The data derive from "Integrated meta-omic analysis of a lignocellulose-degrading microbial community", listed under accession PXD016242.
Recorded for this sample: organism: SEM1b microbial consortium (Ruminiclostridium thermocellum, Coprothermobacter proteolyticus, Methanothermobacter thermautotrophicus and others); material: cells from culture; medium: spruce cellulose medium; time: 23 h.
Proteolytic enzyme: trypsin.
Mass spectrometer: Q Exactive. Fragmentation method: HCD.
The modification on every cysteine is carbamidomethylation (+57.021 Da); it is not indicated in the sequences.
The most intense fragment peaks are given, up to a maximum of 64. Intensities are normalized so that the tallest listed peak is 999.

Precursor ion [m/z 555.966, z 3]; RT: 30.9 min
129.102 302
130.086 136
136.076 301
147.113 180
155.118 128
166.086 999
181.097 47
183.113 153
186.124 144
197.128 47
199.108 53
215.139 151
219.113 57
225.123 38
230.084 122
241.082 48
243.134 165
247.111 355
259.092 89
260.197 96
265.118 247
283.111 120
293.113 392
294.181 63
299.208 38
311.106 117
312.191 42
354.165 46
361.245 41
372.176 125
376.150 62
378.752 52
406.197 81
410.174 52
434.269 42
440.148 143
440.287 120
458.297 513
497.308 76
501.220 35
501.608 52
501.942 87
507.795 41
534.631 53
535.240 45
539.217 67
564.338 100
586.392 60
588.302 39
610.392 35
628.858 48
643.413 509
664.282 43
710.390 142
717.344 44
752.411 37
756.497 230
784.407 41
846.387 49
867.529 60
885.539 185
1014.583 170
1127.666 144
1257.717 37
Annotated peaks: 129.102 y1-H2O | 130.086 y1-NH3 | 136.076 imm. Y | 147.113 y1 | 181.097 internal PT-H2O | 183.113 b2-CH4SO | 186.124 internal GK | 197.128 internal TL-H2O | 199.108 internal PT | 215.139 internal TL | 225.123 internal EL-H2O | 241.082 internal EE-H2O | 243.134 internal EL | 247.111 b2 | 259.092 internal EE | 260.197 y2 | 265.118 internal YE-CO | 283.111 internal M(+15.99)Y-CO | 293.113 internal YE | 294.181 internal PTL-H2O | 299.208 internal IGK | 311.106 internal M(+15.99)Y | 312.191 internal PTL | 354.165 internal ELE-H2O | 361.245 y3 | 372.176 internal ELE | 378.752 y7++ | 406.197 internal YEL | 410.174 b3 | 434.269 y8-H2O++ | 440.148 internal M(+15.99)YE | 440.287 y4-H2O | 458.297 y4 | 501.220 internal ELEE | 507.795 y9++ | 534.631 precursor-CH4SO+++ | 535.240 internal YELE | 539.217 b4 | 564.338 y10++ | 586.392 y5 | 588.302 b5-CH4SO | 628.858 y11++ | 643.413 y6 | 710.390 y12++ | 717.344 b6-CH4SO | 756.497 y7 | 846.387 b7-CH4SO | 867.529 y8-H2O | 885.539 y8 | 1014.583 y9 | 1127.666 y10
First choice: VM(+15.99)YELEEIGKPTLK
Confidence: 99%
Alternative assignments: none found
Molecular formula: C75H124N16O24S | Calculated monoisotopic mass: 1664.8695 Da | Intensity explained: 79% | Bond coverage: 12 of 13 | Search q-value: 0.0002 | Source protein: CobW/HypB/UreG nucleotide-binding domain-containing protein (COPRO5265_1089, B5Y9F3) | Precursor neutral mass: 1664.876 Da